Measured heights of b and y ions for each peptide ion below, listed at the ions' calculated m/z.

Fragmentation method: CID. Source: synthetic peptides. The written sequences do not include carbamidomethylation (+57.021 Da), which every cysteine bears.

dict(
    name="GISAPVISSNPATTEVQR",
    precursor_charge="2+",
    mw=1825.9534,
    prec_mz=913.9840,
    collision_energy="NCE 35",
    ms2=[(303.18, 4, "y2"), (329.18, 1, "b4"), (402.25, 8, "y3"), (426.23, 1, "b5"), (508.26, 3, "y9^2"), (525.30, 6, "b6"), (531.29, 16, "y4"), (595.29, 1, "y11^2"), (632.34, 23, "y5"), (638.39, 13, "b7"), (651.84, 3, "y12^2"), (725.42, 9, "b8"), (733.38, 14, "y6"), (749.90, 100, "y14^2"), (785.42, 24, "y15^2"), (804.42, 4, "y7"), (812.45, 7, "b9"), (828.93, 15, "y16^2"), (901.47, 81, "y8"), (926.49, 8, "b10"), (1015.52, 34, "y9"), (1023.55, 1, "b11"), (1094.58, 7, "b12"), (1102.55, 37, "y10"), (1189.58, 90, "y11"), (1195.63, 8, "b13"), (1296.68, 4, "b14"), (1302.66, 35, "y12"), (1401.73, 5, "y13"), (1425.72, 5, "b15"), (1498.79, 39, "y14"), (1524.79, 5, "b16"), (1569.82, 1, "y15"), (1652.85, 4, "b17"), (1656.86, 1, "y16")]
)

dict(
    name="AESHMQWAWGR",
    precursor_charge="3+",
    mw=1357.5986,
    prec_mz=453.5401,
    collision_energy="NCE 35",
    ms2=[(175.12, 2, "y1"), (201.09, 16, "b2"), (209.61, 4, "y3^2"), (213.09, 1, "b4^2"), (232.14, 10, "y2"), (245.13, 6, "y4^2"), (278.61, 1, "b5^2"), (288.12, 1, "b3"), (338.17, 12, "y5^2"), (342.64, 8, "b6^2"), (402.20, 2, "y6^2"), (418.22, 92, "y3"), (435.68, 31, "b7^2"), (467.72, 2, "y7^2"), (471.20, 57, "b8^2"), (489.26, 33, "y4"), (536.25, 3, "y8^2"), (556.22, 8, "b5"), (564.24, 8, "b9^2"), (579.77, 100, "y9^2"), (592.75, 1, "b10^2"), (644.29, 9, "y10^2"), (675.34, 14, "y5"), (684.28, 10, "b6"), (803.39, 1, "y6"), (870.36, 5, "b7"), (934.44, 1, "y7"), (941.39, 4, "b8")]
)

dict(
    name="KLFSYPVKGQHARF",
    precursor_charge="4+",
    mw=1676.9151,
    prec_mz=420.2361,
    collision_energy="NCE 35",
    ms2=[(166.09, 6, "y1"), (195.13, 1, "b3^2"), (197.12, 5, "y3^2"), (220.12, 1, "y5^3"), (239.13, 1, "y6^3"), (242.19, 2, "b2"), (265.65, 3, "y4^2"), (281.82, 1, "y7^3"), (314.85, 1, "y8^3"), (320.18, 1, "b5^2"), (321.86, 4, "b8^3"), (322.19, 4, "y2"), (340.87, 2, "b9^3"), (347.20, 100, "y9^3"), (358.19, 4, "y6^2"), (368.71, 2, "b6^2"), (383.55, 9, "b10^3"), (389.25, 4, "b3"), (393.22, 12, "y3"), (401.55, 7, "y10^3"), (422.23, 1, "y7^2"), (429.24, 1, "b11^3"), (430.56, 3, "y11^3"), (471.77, 21, "y8^2"), (476.29, 18, "b4"), (479.59, 47, "y12^3"), (482.29, 1, "b8^2"), (517.28, 67, "y13^3"), (520.29, 100, "y9^2"), (530.28, 5, "y4"), (574.83, 1, "b10^2"), (601.83, 14, "y10^2"), (639.35, 13, "b5"), (643.36, 1, "b11^2"), (645.34, 21, "y11^2"), (658.34, 1, "y5"), (715.36, 4, "y6"), (718.88, 5, "y12^2"), (736.40, 1, "b6"), (835.47, 1, "b7"), (843.46, 1, "y7"), (963.57, 1, "b8"), (1020.59, 1, "b9"), (1039.58, 1, "y9")]
)

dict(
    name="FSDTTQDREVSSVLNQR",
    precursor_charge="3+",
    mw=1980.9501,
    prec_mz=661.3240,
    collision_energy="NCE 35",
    ms2=[(209.11, 1, "y3^2"), (235.11, 6, "b2"), (265.66, 1, "y4^2"), (303.18, 3, "y2"), (315.19, 2, "y5^2"), (350.13, 4, "b3"), (358.71, 1, "y6^2"), (402.22, 5, "y7^2"), (417.22, 38, "y3"), (451.18, 5, "b4"), (476.21, 2, "b8^2"), (516.28, 5, "y9^2"), (530.30, 100, "y4"), (540.73, 15, "b9^2"), (552.23, 4, "b5"), (590.27, 47, "b10^2"), (594.33, 10, "y10^2"), (629.37, 29, "y5"), (633.78, 21, "b11^2"), (651.84, 32, "y11^2"), (677.30, 11, "b12^2"), (680.29, 2, "b6"), (716.40, 46, "y6"), (726.83, 40, "b13^2"), (766.39, 21, "y13^2"), (783.38, 22, "b14^2"), (795.32, 4, "b7"), (803.44, 69, "y7"), (816.92, 13, "y14^2"), (840.40, 5, "b15^2"), (874.43, 92, "y15^2"), (902.51, 4, "y8"), (904.43, 3, "b16^2"), (917.95, 27, "y16^2"), (951.42, 2, "b8"), (1031.55, 2, "y9"), (1080.46, 6, "b9"), (1179.53, 5, "b10"), (1266.56, 1, "b11"), (1353.59, 1, "b12"), (1452.66, 1, "b13")]
)

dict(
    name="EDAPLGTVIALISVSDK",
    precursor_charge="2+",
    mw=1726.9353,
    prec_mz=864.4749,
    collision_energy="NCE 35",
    ms2=[(245.08, 1, "b2"), (262.14, 1, "y2"), (316.11, 3, "b3"), (349.17, 11, "y3"), (413.17, 1, "b4"), (416.74, 1, "y8^2"), (448.24, 7, "y4"), (473.28, 1, "y9^2"), (526.25, 6, "b5"), (535.27, 46, "y5"), (573.34, 1, "y11^2"), (583.27, 4, "b6"), (648.36, 35, "y6"), (658.40, 1, "y13^2"), (684.32, 5, "b7"), (706.92, 100, "y14^2"), (742.44, 28, "y15^2"), (761.44, 25, "y7"), (783.39, 11, "b8"), (799.95, 1, "y16^2"), (832.48, 44, "y8"), (896.47, 10, "b9"), (945.56, 52, "y9"), (967.51, 9, "b10"), (1044.63, 33, "y10"), (1080.59, 16, "b11"), (1145.68, 18, "y11"), (1193.68, 23, "b12"), (1202.70, 42, "y12"), (1280.71, 5, "b13"), (1315.78, 5, "y13"), (1379.78, 3, "b14"), (1412.84, 26, "y14"), (1466.81, 1, "b15"), (1483.87, 2, "y15"), (1581.84, 1, "b16")]
)

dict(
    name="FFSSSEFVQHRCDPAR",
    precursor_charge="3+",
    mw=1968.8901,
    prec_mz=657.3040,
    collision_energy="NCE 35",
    ms2=[(246.16, 1, "y2"), (295.14, 5, "b2"), (343.21, 10, "y3"), (382.18, 2, "b3"), (387.69, 1, "y6^2"), (456.22, 2, "y7^2"), (458.24, 1, "y4"), (469.21, 1, "b4"), (520.25, 3, "y8^2"), (556.24, 2, "b5"), (569.78, 3, "y9^2"), (618.27, 1, "y5"), (643.31, 6, "y10^2"), (676.82, 1, "b11^2"), (685.28, 1, "b6"), (707.84, 5, "y11^2"), (751.35, 7, "y12^2"), (756.84, 1, "b12^2"), (774.37, 1, "y6"), (794.87, 15, "y13^2"), (814.35, 18, "b13^2"), (832.35, 1, "b7"), (838.38, 100, "y14^2"), (898.40, 2, "b15^2"), (911.92, 8, "y15^2"), (931.42, 1, "b8"), (1039.48, 1, "y8"), (1059.48, 1, "b9"), (1138.55, 1, "y9"), (1196.54, 1, "b10"), (1501.70, 1, "y12")]
)

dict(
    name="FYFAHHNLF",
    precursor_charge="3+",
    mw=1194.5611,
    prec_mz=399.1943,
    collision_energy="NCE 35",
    ms2=[(166.09, 60, "y1"), (279.17, 4, "y2"), (311.14, 8, "b2"), (334.17, 3, "y5^2"), (369.69, 5, "y6^2"), (393.21, 29, "y3"), (443.22, 30, "y7^2"), (458.21, 1, "b3"), (459.21, 19, "b7^2"), (515.75, 100, "b8^2"), (524.75, 34, "y8^2"), (529.24, 1, "b4"), (666.30, 1, "b5"), (738.37, 1, "y6"), (917.41, 1, "b7")]
)

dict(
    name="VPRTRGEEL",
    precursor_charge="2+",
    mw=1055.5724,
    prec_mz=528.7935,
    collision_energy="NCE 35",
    ms2=[(197.13, 6, "b2"), (261.14, 1, "y2"), (305.69, 14, "b5^2"), (334.20, 5, "b6^2"), (353.23, 5, "b3"), (390.19, 10, "y3"), (398.72, 69, "b7^2"), (430.73, 23, "y7^2"), (447.21, 2, "y4"), (454.28, 6, "b4"), (463.25, 100, "b8^2"), (479.26, 27, "y8^2"), (603.31, 2, "y5"), (610.38, 4, "b5"), (704.36, 21, "y6"), (796.44, 1, "b7"), (860.46, 1, "y7"), (925.48, 1, "b8"), (957.51, 1, "y8")]
)